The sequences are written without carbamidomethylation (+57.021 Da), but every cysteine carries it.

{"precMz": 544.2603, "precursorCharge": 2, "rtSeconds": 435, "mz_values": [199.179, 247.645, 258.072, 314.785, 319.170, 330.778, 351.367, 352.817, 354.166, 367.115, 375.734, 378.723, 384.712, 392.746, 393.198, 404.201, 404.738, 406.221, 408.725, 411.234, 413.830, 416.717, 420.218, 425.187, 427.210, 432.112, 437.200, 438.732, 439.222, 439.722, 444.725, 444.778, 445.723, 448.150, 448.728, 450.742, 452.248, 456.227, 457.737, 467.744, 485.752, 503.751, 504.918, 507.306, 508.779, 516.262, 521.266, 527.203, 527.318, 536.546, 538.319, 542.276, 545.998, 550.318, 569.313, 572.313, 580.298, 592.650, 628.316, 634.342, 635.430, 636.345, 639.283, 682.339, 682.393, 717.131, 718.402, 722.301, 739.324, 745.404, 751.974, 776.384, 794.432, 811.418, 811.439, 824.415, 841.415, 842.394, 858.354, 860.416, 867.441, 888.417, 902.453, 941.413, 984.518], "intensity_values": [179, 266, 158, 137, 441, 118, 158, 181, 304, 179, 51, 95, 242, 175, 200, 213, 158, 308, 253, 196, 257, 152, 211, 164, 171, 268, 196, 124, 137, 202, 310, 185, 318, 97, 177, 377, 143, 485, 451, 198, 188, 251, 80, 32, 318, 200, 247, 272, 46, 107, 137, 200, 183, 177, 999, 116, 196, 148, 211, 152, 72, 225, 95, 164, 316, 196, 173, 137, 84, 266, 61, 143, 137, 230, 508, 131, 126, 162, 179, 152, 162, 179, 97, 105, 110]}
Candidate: EM[Oxidation]EILHSGR (almost certain)
Mods: oxidation on M2
Error: -6.2 ppm
Intensity explained: 18%
Bond coverage: 5 of 8
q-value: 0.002
From protein: Complement component C6 (C6, Q29RU4)
Assigned peaks: 319.170 = y(3), 456.227 = y(4), 569.313 = y(5), 682.393 = y(6), 811.439 = y(7), 406.221 = y(7)++

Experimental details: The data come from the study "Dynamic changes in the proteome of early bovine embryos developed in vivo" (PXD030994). This sample is of Bos taurus origin. Conditions of this sample: strain: Holstein (donor dams); material: pooled embryos; setting: developed in vivo; time: 8-12 cell stage. The digestion used trypsin. MS used: timsTOF Pro.